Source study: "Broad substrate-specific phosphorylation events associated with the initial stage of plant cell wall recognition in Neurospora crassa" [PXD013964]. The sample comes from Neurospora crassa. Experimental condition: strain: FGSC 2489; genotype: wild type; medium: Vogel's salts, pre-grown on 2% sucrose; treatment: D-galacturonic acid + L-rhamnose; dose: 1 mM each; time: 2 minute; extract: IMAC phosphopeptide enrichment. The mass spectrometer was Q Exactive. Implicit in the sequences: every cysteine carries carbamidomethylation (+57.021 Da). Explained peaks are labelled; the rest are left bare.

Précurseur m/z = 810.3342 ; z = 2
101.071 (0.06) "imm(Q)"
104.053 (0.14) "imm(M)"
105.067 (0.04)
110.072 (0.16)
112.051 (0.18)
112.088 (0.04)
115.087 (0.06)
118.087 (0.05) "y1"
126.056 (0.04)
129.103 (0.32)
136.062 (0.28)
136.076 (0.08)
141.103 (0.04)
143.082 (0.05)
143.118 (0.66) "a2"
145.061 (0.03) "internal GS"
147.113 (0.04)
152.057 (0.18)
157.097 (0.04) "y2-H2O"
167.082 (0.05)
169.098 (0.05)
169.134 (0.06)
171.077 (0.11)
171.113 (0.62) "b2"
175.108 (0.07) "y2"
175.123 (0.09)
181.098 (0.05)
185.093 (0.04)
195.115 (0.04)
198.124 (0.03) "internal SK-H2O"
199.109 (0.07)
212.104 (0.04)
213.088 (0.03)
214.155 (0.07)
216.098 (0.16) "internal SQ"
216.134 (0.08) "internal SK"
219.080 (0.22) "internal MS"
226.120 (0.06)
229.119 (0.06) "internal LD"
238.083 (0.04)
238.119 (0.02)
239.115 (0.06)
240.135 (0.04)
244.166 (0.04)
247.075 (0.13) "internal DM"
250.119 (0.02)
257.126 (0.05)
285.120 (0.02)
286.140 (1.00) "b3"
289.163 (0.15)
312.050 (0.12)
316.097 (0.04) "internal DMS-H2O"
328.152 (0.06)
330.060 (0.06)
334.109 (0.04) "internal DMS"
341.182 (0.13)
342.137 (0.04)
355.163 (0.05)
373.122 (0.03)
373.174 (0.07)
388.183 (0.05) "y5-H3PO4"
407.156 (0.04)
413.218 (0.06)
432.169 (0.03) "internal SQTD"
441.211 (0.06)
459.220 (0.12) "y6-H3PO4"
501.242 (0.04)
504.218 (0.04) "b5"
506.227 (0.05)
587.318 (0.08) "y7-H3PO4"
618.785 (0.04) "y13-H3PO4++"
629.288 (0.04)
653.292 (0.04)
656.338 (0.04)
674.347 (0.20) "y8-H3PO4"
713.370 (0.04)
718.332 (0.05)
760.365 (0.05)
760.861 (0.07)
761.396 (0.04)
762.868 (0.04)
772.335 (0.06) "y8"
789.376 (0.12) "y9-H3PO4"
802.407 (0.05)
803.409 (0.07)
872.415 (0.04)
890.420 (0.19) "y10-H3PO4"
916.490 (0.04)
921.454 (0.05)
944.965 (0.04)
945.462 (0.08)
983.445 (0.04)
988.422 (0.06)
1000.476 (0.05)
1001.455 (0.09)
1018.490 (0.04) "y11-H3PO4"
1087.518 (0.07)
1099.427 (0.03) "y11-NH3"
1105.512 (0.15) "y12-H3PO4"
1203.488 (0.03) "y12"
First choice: GLDMSQTDSKAS(ph)GSGV, 0.65; or GLDMSQTDSKASGS(ph)GV, 0.30
Too few site-determining ions to place the modification firmly.
Precursor neutral mass: 1618.654 Da